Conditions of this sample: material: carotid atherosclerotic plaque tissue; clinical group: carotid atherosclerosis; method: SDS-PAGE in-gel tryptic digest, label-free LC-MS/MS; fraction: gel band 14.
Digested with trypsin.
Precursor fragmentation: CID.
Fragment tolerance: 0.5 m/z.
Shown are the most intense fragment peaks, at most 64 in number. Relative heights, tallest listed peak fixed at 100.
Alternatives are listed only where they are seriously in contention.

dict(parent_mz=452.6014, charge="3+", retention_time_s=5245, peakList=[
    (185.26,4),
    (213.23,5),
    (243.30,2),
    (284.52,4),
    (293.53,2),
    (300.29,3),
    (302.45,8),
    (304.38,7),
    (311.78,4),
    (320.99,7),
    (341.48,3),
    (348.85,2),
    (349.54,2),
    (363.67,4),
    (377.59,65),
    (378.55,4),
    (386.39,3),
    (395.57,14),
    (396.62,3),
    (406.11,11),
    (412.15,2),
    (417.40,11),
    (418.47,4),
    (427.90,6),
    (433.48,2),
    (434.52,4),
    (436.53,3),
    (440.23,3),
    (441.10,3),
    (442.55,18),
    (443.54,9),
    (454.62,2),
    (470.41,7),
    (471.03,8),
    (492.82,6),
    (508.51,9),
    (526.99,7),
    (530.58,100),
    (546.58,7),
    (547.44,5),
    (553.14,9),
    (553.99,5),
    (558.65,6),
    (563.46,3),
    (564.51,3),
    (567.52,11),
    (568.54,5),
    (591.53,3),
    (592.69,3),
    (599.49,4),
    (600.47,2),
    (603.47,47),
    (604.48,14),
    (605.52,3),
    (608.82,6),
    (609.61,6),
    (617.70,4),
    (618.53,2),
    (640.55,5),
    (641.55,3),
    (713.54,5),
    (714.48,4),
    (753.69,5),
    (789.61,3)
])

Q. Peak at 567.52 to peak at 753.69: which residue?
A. They sit 186.17 apart, and that matches glutamate (E) with carbamidomethylation (residue mass 186.06).

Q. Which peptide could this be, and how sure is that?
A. KLVILE(+57.02)GELER (90%)

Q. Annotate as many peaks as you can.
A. 304.38 = y2, 341.48 = b3, 377.59 = b6++, 395.57 = y6++, 406.11 = b7++, 417.40 = y3, 418.47 = y3 isotope, 508.51 = y8++, 526.99 = b9++, 567.52 = b5, 568.54 = b5 isotope, 603.47 = y5, 604.48 = y5 isotope, 753.69 = b6